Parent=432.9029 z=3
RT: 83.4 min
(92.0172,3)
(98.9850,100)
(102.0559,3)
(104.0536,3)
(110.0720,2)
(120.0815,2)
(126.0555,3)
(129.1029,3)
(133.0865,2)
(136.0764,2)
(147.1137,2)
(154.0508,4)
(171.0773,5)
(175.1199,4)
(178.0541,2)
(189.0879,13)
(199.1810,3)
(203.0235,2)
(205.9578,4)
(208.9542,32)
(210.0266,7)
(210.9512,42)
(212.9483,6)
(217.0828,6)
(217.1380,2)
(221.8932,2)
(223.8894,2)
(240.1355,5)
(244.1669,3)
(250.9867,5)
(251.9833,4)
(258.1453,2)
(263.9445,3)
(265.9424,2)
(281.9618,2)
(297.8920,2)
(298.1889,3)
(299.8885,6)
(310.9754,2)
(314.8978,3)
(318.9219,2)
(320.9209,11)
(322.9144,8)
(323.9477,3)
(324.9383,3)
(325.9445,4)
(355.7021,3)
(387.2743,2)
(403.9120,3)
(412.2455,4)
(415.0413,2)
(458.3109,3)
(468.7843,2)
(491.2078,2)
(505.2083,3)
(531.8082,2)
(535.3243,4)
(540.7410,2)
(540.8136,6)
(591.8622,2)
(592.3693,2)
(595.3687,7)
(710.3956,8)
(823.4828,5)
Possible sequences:
#1 SEGSLLDHALVR 99%
Modifications: none; Monoisotopic mass: 1295.6834 Da; Error: +2.7 ppm; Backbone bonds with an ion: 8 of 11; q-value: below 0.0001; Precursor neutral mass: 1295.687 Da; Stretches of unproven order: S1-E2, G3-S4, L10-V11
Fragment assignments:
ion	m/z
y1+	175.1199
y3+	387.2743
y4+	458.3109
y5+	595.3687
y5++	298.1889
y6+	710.3956
y6++	355.7021
y7+	823.4828
y7++	412.2455
y8++	468.7843
y10++	540.8136
b2+	217.0828
y10-H2O++	531.8082
a2+	189.0879
imm E	102.0559
imm H	110.0720

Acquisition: Protein digestion was performed with trypsin. Acquisition was done on Q Exactive.